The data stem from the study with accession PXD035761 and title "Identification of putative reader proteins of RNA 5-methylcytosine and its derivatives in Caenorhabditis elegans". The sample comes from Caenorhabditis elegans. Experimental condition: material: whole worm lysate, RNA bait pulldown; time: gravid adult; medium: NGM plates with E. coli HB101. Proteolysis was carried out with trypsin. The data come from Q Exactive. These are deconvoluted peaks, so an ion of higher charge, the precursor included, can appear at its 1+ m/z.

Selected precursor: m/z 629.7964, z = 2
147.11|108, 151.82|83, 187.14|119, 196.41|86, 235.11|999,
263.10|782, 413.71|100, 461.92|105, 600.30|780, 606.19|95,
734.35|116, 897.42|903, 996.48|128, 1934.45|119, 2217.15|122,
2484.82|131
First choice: DFVYDEETLK, 90%
Modified residues: none
Formula: C57H83N11O21
Calculated mass: 1257.5765 Da
Precursor error: +1.4 ppm
Peaks accounted for: 147.11 y1 | 734.35 y6 | 897.42 y7 | 996.48 y8 | 263.10 b2 | 235.11 a2